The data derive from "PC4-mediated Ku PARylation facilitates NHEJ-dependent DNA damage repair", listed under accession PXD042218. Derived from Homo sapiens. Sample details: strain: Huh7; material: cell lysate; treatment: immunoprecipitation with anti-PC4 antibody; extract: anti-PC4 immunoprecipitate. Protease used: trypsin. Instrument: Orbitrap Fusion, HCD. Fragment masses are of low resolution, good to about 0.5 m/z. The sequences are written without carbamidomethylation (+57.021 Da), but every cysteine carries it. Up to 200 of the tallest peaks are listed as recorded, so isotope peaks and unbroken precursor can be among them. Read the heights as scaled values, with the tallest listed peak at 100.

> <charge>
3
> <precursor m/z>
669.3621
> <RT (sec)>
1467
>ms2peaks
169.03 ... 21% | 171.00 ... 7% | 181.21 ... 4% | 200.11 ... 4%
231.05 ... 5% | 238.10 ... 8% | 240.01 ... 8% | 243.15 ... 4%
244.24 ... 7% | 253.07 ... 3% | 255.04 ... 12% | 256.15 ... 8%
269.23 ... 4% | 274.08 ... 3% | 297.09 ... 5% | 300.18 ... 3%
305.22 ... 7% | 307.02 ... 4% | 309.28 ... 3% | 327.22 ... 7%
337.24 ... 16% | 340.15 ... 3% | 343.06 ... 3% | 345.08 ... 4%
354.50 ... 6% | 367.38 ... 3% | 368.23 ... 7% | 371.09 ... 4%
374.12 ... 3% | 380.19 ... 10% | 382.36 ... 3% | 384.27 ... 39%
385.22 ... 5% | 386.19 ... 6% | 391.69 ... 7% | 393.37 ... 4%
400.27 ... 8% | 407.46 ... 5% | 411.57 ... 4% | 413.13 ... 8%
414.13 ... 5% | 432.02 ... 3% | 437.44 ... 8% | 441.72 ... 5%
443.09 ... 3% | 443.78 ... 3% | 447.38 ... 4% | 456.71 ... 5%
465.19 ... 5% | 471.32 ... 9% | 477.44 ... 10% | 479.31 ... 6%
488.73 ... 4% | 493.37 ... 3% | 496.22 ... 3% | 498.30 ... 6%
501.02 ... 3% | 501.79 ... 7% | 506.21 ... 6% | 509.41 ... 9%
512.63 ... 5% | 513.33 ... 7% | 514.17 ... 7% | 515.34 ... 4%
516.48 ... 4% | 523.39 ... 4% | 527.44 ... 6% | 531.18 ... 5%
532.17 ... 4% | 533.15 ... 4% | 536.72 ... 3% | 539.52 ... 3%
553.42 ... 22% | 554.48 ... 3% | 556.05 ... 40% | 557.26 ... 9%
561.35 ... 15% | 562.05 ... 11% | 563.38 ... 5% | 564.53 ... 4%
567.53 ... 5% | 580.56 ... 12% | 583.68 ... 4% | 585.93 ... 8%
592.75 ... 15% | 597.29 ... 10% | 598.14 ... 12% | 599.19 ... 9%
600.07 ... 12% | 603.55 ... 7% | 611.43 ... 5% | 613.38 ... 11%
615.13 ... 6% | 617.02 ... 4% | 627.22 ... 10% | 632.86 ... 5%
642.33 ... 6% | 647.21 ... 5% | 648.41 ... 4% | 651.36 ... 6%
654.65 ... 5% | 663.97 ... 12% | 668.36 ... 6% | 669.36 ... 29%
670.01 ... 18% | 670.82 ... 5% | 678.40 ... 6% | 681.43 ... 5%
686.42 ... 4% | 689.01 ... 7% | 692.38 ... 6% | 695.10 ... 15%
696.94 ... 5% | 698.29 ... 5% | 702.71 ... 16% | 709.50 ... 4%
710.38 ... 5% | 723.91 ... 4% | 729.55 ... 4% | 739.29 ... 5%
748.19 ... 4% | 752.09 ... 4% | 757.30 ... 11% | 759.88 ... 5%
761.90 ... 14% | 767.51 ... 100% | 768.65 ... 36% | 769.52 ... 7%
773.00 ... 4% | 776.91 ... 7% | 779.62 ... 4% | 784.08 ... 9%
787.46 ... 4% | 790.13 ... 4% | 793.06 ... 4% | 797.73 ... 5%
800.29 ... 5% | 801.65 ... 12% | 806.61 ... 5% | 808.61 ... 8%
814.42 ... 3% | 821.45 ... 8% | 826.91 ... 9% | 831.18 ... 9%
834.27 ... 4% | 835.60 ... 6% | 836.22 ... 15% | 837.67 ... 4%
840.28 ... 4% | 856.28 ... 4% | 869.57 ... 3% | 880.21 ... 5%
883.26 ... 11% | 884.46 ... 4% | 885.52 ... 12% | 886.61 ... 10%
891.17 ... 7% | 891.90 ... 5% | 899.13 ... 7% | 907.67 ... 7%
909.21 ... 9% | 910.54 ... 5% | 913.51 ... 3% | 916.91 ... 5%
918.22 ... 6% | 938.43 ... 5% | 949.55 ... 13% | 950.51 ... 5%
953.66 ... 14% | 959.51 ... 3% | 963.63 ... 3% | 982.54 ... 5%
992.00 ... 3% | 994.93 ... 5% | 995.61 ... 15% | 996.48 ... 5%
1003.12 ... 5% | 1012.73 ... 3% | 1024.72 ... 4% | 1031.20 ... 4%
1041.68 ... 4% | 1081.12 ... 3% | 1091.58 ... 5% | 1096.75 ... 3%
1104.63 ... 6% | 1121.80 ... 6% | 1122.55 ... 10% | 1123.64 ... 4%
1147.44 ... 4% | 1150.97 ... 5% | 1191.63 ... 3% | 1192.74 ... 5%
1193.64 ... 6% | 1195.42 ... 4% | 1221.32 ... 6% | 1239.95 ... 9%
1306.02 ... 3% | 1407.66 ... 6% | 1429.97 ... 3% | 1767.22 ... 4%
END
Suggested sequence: DQTKAQAAAPASVPAQAPKR - 0.99
Mass error: -3.0 ppm
Intensity explained: 18%
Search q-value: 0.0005
Protein: Large ribosomal subunit protein eL29 (RPL29, P47914)
Organism: Homo sapiens
Order taken from the database: D1-Q2, T3-A8, S12-V13, P14-Q16, P18-R20
Fragment ions:
b2	244.24
y7++	384.27
y3	400.27
y4	471.32
y9++	477.44
y11++	561.35
y12++	597.29
y7	767.51
b8	814.42
b9	885.52
y9	953.66
b10	982.54
y10	1024.72
y11	1121.80
b12-H2O	1122.55
b12-H2O isotope	1123.64
y12	1192.74